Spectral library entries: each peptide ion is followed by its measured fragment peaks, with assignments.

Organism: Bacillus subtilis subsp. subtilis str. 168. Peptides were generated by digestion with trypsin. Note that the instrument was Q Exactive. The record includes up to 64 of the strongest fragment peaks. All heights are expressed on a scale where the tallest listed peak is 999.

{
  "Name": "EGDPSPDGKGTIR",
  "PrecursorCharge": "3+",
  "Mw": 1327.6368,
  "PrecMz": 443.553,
  "mass": [102.0555, 110.0717, 119.7365, 127.0501, 129.1026, 130.0867, 138.0914, 139.0862, 141.0658, 147.1127, 149.0448, 157.0972, 159.0766, 167.0555, 167.0817, 169.0611, 173.0556, 175.1192, 185.0921, 186.1244, 187.0710, 187.1445, 211.7391, 211.7637, 213.0876, 215.1373, 220.0729, 221.0846, 238.0822, 239.0681, 239.0952, 248.0190, 282.1091, 284.0880, 288.2015, 299.0619, 300.1194, 355.0693, 373.7125, 391.2403, 397.1712, 398.1974, 429.2438, 446.2736, 456.7504, 470.7469, 555.3701, 574.3706, 631.3885, 746.4163, 825.4581, 843.4697, 930.4929, 930.5012, 1027.5508, 1263.3490],
  "rel_int": [63, 32, 20, 37, 365, 25, 36, 34, 80, 50, 64, 466, 25, 119, 103, 250, 22, 168, 442, 62, 31, 29, 55, 48, 203, 20, 24, 147, 23, 16, 728, 21, 28, 127, 22, 113, 75, 28, 53, 25, 49, 21, 26, 413, 41, 64, 22, 22, 478, 200, 88, 999, 56, 459, 303, 21],
  "assignment": ["a1", "", "", "", "", "", "", "", "", "", "", "internal PS-CO", "a2", "", "internal PS-H2O", "b2-H2O", "internal GD", "y1", "internal PS", "y3-H2O++", "b2", "internal TI-CO", "", "", "internal DP", "internal TI", "", "", "", "", "", "", "internal DPS-H2O", "b3-H2O", "y2", "", "internal DPS", "", "y7++", "", "internal DPSP", "", "y4-NH3", "y4", "y9-H2O++", "", "", "y5", "y6", "y7", "y8-H2O", "y8", "", "y9", "y10", ""]
}
ID confidence: confident, 99%

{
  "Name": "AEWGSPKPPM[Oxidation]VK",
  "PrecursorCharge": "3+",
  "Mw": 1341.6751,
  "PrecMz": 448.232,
  "mass": [102.0556, 107.4759, 110.0609, 110.0718, 115.0865, 117.0658, 120.0812, 129.1025, 130.0655, 130.0867, 132.0811, 136.0758, 138.0914, 140.0810, 143.1183, 147.1129, 149.0236, 155.0818, 158.0612, 159.0920, 169.0616, 170.0603, 171.1124, 173.0924, 174.0548, 175.1192, 187.1443, 193.0947, 200.1385, 201.0872, 211.8254, 224.0418, 226.1554, 234.1457, 244.1086, 246.1810, 255.1456, 270.1254, 272.1722, 298.1162, 328.1732, 330.6267, 331.1390, 347.1815, 361.0301, 362.0287, 382.6959, 402.2365, 406.7372, 418.2384, 419.7748, 450.2580, 469.7621, 478.7684, 499.2952, 523.3235, 523.7733, 539.8050, 563.7898, 587.3240, 596.3537, 812.4685, 847.3911, 893.2621],
  "rel_int": [521, 49, 57, 228, 61, 47, 163, 842, 244, 219, 146, 296, 85, 50, 117, 306, 172, 386, 53, 745, 83, 137, 63, 999, 45, 145, 70, 46, 39, 391, 204, 434, 432, 70, 82, 83, 73, 66, 118, 63, 103, 40, 124, 43, 41, 117, 108, 102, 48, 41, 88, 42, 64, 74, 45, 210, 42, 119, 55, 579, 61, 87, 65, 50],
  "assignment": ["Imm-E", "", "", "", "", "", "", "y1-H2O", "", "y1-NH3", "", "", "", "", "", "y1", "", "", "", "Imm-W", "", "", "", "a2", "", "", "", "", "", "b2", "", "", "", "", "", "y2", "", "", "", "", "", "", "internal WGS", "", "", "", "", "", "y7++", "", "", "y8++", "y9-H2O++", "y9++", "", "y5-CH4SO", "", "", "", "y5", "", "y7", "", ""]
}
ID confidence: confident, 99%